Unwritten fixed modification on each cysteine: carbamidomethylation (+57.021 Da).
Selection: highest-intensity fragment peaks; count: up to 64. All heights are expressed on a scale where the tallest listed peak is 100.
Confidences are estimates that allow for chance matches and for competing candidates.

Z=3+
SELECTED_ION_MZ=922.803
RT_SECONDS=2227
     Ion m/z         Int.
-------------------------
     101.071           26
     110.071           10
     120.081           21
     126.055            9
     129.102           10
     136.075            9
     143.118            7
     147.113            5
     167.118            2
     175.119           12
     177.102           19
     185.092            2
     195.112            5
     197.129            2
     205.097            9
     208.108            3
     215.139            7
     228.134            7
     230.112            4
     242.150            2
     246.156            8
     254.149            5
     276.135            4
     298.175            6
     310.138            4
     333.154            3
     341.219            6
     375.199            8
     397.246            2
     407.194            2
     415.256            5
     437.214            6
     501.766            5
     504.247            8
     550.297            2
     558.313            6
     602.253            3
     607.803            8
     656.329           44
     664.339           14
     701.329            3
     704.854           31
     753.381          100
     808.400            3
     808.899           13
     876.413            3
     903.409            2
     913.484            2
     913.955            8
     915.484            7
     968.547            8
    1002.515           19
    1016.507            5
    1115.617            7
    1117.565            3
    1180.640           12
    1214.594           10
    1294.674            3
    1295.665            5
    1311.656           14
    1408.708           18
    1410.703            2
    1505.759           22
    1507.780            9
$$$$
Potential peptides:
1) GFQGTEVTTLVQPPPPDSPSIKDEAR (confidence 90%)
Mods: none; Chemical formula: C121H192N32O42; Calculated mass: 2765.3872 Da; Bonds covered: 11 of 25; Taxon: Homo sapiens; Measured neutral mass: 2765.387 Da
Ion assignments:
m/z 101.07: imm(Q)
m/z 120.08: imm(F)
m/z 167.12: int. PP-CO
m/z 175.12: y1
m/z 177.10: a2
m/z 185.09: int. SP
m/z 195.11: int. PP
m/z 197.13: int. TL-H2O
m/z 205.10: b2
m/z 215.14: int. TL
m/z 228.13: int. VQ
m/z 246.16: y2
m/z 276.14: int. FQ
m/z 298.18: int. PSI
m/z 310.14: int. PPD
m/z 333.15: b3
m/z 341.22: int. LVQ
m/z 375.20: y3
m/z 407.19: int. PPPD
m/z 415.26: int. VTTL
m/z 501.77: y9²⁺
m/z 504.25: int. PPPPD
m/z 602.25: b6-H2O
m/z 607.80: y11²⁺
m/z 656.33: y12²⁺
m/z 701.33: b7-H2O
m/z 704.85: y13²⁺
m/z 753.38: y14²⁺
m/z 808.40: y15-H2O²⁺
m/z 808.90: y15-NH3²⁺
m/z 903.41: b9-H2O
m/z 915.48: y8
m/z 1002.52: y9
m/z 1016.51: b10-H2O
m/z 1214.59: y11
m/z 1311.66: y12
m/z 1408.71: y13
m/z 1505.76: y14

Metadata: Organism(s): Homo sapiens. Experimental condition: run type: fraction series; strain: MHCC97H; material: cells; health: hepatocellular carcinoma; method: Q Exactive, data-dependent LC-MS/MS. Fragmentation used: HCD.